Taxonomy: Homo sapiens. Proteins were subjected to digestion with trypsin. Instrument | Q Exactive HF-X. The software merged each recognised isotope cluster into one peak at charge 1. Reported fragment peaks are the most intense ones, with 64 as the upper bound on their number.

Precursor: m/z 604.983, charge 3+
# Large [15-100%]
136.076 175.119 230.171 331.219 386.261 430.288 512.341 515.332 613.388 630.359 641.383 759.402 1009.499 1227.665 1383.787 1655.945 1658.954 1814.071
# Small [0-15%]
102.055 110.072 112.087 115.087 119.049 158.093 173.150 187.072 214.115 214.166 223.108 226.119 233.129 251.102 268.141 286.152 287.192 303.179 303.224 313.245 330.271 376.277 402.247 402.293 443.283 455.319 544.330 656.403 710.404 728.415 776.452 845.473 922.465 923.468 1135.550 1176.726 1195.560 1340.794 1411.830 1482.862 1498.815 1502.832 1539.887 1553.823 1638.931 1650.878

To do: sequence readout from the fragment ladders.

Precursor m/z = 604.983, charge = 3+, neutral mass = 1811.927 Da.

Reading from the C-terminal end, the y series starts at water plus a proton (19.018):
y1 175.119: +156.101 = R
y2 303.179: +128.060 = Q
y3 402.247: +99.068 = V
y4 515.332: +113.085 = L/I
y5 630.359: +115.027 = D
y6 759.402: +129.043 = E
y7 922.465: +163.063 = Y
y8 1009.499: +87.034 = S
y? 1195.560: +186.061 = a gap that may be W, or A + D, or E + G (this step gives no order)
Delta mass, final y ion to intact peptide (MH+): 617.37 = unidentified residues

That gives [617.37 Da][186.061 Da]SYEDLVQR; these steps do not settle the rest. L is written for L/I.

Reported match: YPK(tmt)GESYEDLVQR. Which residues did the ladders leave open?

YPK(tmt) accounts for the 617.37 gap (calc. 617.374).
GE accounts for the 186.061 gap (calc. 186.064).
Whole peptide: calculated 1811.926 Da, measured 1811.927.

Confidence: 0.99
Fragment annotation: 136.076 is Y immonium | 230.171 is whole tag | 175.119 is y1 | 515.332 is y4 | 630.359 is y5 | 759.402 is y6 | 512.341 is internal PK(tmt)G | 641.383 is internal PK(tmt)GE | 1009.499 is y8 | 402.247 is y3 | 728.415 is internal PK(tmt)GES | 286.152 is y2-NH3 | 158.093 is y1-NH3 | 303.179 is y2 | 233.129 is a2 | 102.055 is E immonium | 1195.560 is y10 | 922.465 is y7 | 112.087 is R-NH3 immonium | 544.330 is internal K(tmt)GE